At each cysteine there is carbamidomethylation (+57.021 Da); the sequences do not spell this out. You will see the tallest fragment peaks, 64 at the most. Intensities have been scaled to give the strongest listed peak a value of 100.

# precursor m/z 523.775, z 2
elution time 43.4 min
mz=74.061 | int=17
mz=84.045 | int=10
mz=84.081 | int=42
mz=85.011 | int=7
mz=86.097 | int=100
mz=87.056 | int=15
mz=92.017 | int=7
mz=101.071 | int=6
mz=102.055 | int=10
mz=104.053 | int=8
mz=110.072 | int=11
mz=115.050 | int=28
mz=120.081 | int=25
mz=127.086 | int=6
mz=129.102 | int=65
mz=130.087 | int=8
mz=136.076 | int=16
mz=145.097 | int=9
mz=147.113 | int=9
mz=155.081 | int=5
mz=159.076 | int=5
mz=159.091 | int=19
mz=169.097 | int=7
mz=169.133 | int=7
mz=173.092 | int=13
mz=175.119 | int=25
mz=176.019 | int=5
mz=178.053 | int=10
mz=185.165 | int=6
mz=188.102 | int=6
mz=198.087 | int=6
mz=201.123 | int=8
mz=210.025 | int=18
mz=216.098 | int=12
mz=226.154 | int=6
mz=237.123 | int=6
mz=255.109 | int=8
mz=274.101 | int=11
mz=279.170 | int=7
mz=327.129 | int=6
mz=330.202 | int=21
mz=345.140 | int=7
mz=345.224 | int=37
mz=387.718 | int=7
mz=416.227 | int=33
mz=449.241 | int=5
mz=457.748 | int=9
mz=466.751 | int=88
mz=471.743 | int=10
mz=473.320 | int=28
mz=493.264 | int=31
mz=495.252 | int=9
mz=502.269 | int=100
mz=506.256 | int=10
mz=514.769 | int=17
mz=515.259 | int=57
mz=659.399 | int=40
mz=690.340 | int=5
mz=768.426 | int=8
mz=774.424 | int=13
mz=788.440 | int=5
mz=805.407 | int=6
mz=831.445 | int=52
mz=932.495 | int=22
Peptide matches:
#1 [Carbamyl]-ATGDWKGLR (confidence 0.85)
#2 other (confidence 0.15)
Elemental formula: C45H71N15O14 | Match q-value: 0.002 | Source protein: Large ribosomal subunit protein uL11 (RPL12, P30050) | Location: 49-57 | Observed mass: 1045.535 Da | Order not shown by the fragments: G7-L8
Assigned peaks:
74.06,Imm-T
84.08,Imm-K-17
86.10,Imm-L/I
87.06,a1
115.05,b1
159.08,TG internal
159.09,Imm-W
175.12,y1
188.10,a2
198.09,b2-18
216.10,b2
255.11,b3-18
274.10,TGD internal
330.20,y5^2
345.22,y3
387.72,y6^2
416.23,y7^2
457.75,y8-18^2
466.75,y8^2
473.32,y4
514.77,parent-18^2
515.26,parent-17^2
659.40,y5
774.42,y6
831.45,y7
932.50,y8

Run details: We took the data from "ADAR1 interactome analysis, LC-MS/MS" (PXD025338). Sample species: Homo sapiens. Sample details: strain: HEK-293T; material: cells. Proteolysis: trypsin. Precursors were fragmented using HCD; instrument: Q Exactive.